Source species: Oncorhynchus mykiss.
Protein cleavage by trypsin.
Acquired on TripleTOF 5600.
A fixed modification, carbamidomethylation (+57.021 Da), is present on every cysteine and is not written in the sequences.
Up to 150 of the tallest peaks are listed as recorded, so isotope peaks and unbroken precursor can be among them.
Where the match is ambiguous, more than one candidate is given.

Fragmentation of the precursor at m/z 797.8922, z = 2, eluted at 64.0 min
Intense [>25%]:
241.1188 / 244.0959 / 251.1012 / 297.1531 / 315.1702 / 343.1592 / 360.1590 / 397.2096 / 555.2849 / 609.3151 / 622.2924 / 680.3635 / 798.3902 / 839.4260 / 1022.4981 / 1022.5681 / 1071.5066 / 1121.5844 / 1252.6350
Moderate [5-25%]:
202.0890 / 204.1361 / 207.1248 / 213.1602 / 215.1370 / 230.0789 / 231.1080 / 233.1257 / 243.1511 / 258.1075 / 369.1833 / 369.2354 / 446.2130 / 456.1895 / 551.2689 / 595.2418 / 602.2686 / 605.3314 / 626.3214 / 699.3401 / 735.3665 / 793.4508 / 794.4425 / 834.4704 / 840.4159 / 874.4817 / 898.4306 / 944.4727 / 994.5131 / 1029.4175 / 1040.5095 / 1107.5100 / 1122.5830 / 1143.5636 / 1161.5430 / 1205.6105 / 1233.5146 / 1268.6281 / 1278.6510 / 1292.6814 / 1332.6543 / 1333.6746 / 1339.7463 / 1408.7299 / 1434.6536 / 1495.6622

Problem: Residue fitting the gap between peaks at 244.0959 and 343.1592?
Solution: Gap 99.0633: valine (V), residue mass 99.0684.

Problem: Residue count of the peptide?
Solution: Its length is 15 residues.

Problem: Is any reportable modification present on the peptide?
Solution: No, there is none to report.

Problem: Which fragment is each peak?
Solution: 609.3151 is y5, 680.3635 is y6, 793.4508 is y7, 1022.4981 is y9, 1121.5844 is y10, 1252.6350 is y11, 1408.7299 is y13, 244.0959 is b3, 343.1592 is b4, 1333.6746 is y12-H2O, 456.1895 is b5-H2O, 258.1075 is AGE internal, 1122.5830 is y10 13C

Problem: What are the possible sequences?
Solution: GEGVMVNDLAGELYK, 0.99

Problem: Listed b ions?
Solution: b3 and b4.

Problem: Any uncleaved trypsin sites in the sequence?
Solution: The peptide contains none.

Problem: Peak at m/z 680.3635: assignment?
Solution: Assignment for m/z 680.3635: y6, i.e. the last 6 residues (AGELYK), charge 1+.